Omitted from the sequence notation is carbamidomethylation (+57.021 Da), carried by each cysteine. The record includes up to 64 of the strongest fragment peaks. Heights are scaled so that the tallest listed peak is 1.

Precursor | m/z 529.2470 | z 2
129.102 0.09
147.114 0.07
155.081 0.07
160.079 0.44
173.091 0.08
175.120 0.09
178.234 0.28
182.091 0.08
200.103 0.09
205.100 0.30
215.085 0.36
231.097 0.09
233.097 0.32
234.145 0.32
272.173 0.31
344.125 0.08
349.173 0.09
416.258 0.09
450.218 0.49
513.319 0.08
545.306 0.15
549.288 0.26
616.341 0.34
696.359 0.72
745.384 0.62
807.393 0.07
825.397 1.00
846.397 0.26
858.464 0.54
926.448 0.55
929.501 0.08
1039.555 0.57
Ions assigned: 147.11 (y1), 234.15 (y2), 349.17 (y3), 450.22 (y4), 549.29 (y5), 696.36 (y6), 825.40 (y7), 926.45 (y8), 233.10 (b2), 129.10 (y1-H2O), 807.39 (y7-H2O), 215.09 (b2-H2O), 344.13 (b3-H2O), 205.10 (a2), 231.10 (internal TE)
What it could be:
  MTEFVTDSK: 99%
Monoisotopic mass: 1056.4798 Da; Error: -0.3 ppm; Cleavages seen: 8 of 8; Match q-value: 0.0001; Source protein: Pentatricopeptide repeat-containing protein 2, mitochondrial-like (LOC113504744, A0A7E5WRQ0); Organism: Trichoplusia ni; Neutral mass: 1056.479 Da; Order taken from the database: none

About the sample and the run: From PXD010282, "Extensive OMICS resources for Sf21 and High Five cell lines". Species listed for the study: Spodoptera frugiperda and Trichoplusia ni. Experimental condition: strain: High Five; material: cells; extract: tryptic peptides, high pH reversed-phase prefractionated; method: MaxQuant Andromeda peak list, HCD FTMS. For digestion, trypsin was used. Peaks come from MaxQuant's processed lists, in which most multiply charged fragments are given as 1+.